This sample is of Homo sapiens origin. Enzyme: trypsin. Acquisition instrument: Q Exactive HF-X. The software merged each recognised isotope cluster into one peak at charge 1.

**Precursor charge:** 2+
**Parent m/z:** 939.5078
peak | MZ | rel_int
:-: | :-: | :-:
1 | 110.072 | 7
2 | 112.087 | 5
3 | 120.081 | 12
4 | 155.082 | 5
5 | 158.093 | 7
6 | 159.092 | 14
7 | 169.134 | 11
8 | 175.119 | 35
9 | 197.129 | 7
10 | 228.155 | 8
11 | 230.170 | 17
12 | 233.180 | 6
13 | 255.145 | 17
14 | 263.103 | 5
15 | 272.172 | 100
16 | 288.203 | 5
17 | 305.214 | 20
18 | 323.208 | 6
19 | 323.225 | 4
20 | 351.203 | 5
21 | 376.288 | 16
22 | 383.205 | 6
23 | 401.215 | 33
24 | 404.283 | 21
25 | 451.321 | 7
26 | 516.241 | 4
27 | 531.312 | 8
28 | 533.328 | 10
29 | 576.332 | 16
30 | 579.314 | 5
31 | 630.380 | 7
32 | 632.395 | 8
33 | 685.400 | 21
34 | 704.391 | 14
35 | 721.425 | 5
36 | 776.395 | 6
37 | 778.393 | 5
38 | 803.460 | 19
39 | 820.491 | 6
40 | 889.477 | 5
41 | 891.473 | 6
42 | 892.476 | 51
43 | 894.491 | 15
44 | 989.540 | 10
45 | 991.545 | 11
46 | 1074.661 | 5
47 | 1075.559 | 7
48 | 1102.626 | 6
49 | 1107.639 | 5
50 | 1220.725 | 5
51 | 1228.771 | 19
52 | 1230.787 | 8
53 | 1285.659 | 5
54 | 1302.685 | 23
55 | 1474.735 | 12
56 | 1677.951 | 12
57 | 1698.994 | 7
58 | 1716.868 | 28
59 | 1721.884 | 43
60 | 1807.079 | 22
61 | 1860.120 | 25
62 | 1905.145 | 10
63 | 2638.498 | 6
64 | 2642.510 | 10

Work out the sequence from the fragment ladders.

With m/z 939.5078 and charge 2+, the precursor has a neutral mass of 1877.001 Da.

y ions read from the C-terminal end; the starting point is water plus a proton (19.018):
y1 175.119: +156.101 = R
y2 272.172: +97.053 = P
y3 401.215: +129.043 = E
y4 516.241: +115.026 = D
y6 776.395: +260.154 = tentatively F + L/I, order unknown
y7 889.477: +113.082 = L/I
y8 1075.559: +186.082 = W
y10 1302.685: +227.126 = tentatively A + R, or L/I + N, or Q + V, order unknown
y12 1474.735: +172.050 = tentatively D + G, order unknown
Difference between MH+ and the last y ion: 403.27 = V with the terminal +304.21

b series, N-terminal end first, starting from the mass of a proton (1.007):
b1 404.283: +403.276 = V with the terminal +304.21
b3 576.332: +172.049 = tentatively D + G, order unknown
b4 704.391: +128.059 = Q
b5 803.460: +99.069 = V
b6 989.540: +186.080 = W
b7 1102.626: +113.086 = L/I

Result: [+304.2071]-V<172.049>QVWL<260.154>DEPR, incomplete where a mass is shown. Mass does not tell L from I, so L stands for either.

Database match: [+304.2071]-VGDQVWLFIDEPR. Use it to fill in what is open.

172.049 = GD (calculated 172.048)
260.154 = FI (calculated 260.152)
The peptide's calculated mass is 1877.001 Da.

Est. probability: 0.99
Annotation:
imm(R-NH3)	112.087
imm(F)	120.081
y1-NH3	158.093
imm(W)	159.092
y1	175.119
y2-NH3	255.145
y2	272.172
intact tag	305.214
a1	376.288
y3-H2O	383.205
y3	401.215
b1	404.283
y4	516.241
b3	576.332
b4	704.391
y6	776.395
b5	803.460
y7	889.477
b6	989.540
y8	1075.559
b7	1102.626
y10-NH3	1285.659
y10	1302.685
y12	1474.735